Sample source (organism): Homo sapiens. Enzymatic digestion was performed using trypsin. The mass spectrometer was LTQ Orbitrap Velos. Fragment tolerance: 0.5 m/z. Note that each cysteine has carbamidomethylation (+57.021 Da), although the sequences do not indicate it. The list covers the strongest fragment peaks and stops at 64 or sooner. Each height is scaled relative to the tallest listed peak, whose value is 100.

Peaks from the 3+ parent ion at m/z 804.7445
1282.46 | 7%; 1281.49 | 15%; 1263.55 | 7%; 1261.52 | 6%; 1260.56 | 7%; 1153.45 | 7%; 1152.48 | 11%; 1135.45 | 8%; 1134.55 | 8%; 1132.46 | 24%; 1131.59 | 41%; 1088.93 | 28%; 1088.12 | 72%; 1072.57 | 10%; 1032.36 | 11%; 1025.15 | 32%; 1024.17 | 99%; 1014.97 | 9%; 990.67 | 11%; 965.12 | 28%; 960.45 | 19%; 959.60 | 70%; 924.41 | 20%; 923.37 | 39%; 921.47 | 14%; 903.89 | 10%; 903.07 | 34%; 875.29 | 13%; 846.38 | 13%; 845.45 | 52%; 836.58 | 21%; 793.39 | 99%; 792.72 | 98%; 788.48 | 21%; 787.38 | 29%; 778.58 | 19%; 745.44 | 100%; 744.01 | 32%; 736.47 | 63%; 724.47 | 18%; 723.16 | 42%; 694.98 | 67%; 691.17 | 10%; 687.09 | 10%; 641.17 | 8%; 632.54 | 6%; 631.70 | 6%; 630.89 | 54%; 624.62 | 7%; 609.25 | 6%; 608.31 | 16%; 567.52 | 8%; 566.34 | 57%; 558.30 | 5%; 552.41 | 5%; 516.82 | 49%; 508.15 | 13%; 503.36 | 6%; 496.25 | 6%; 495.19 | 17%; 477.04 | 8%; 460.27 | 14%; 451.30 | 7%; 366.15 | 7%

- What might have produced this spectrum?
  HLSDHLSELVEQTLSDLEQSK(+4.03) (99%)

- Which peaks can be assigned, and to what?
  y3 (366.15), b8^2+ (460.27), y4-H2O (477.04), y4 (495.19), y4 isotope (496.25), b9^2+ (516.82), b10^2+ (566.34), y5 (608.31), y5 isotope (609.25), b11^2+ (630.89), y11^2+ (641.17), y12^2+ (691.17), b12^2+ (694.98), y6 (723.16), b13-H2O^2+ (736.47), b13^2+ (745.44), b14-H2O^2+ (792.72), b15^2+ (845.45), b16^2+ (903.07), y8 (923.37), y8 isotope (924.41), b17^2+ (959.60), b18-H2O^2+ (1014.97), b18^2+ or y9 (1024.17), b9 (1032.36), y19-H2O^2+ (1072.57), b19^2+ (1088.12), b20^2+ (1131.59), y10-H2O (1134.55), y10-NH3 (1135.45), y10 (1152.48), y10 isotope (1153.45), b11 (1260.56), b11 isotope (1261.52), y11-H2O (1263.55), y11 (1281.49), y11 isotope (1282.46)

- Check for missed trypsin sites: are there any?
  Zero missed sites.